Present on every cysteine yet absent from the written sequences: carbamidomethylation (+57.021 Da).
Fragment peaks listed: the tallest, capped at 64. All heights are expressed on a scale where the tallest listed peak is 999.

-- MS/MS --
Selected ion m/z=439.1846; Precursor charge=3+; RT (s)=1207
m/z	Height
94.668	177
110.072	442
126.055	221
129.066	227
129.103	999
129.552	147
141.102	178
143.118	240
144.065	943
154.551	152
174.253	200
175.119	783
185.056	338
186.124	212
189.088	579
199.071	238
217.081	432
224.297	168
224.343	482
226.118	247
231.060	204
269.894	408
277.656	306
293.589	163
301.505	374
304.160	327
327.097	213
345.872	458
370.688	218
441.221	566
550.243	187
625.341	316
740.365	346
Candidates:
#1 DTDDEDALHER (99%)
Mods: none; Formula: C51H78N16O25; Precursor error: -0.3 ppm; Explained intensity: 41%; Bonds covered: 7 of 10; Source protein: Phosphoribosylglycinamide formyltransferase (purN, A0ABY6IAF8); Residues: 163-173; Neutral mass: 1314.532 Da; Order not shown by the fragments: D1-T2, D3-E5
Fragment assignments:
y1 +R 175.119
y2 +E 304.160
y3 +H 441.221
y4^2+ +L 277.656
y5 +A 625.341
y6 +D 740.365
y6^2+ 370.688
b2 +DT 217.081
b2-18 199.071
a2 189.088
int(DD) 231.060
immonium H 110.072

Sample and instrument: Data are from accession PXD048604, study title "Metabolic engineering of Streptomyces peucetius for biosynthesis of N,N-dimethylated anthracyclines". organism=Streptomyces peucetius subsp. caesius. The enzyme used for digestion was trypsin. The mass spectrometer used was Q Exactive HF, with HCD as the fragmentation method.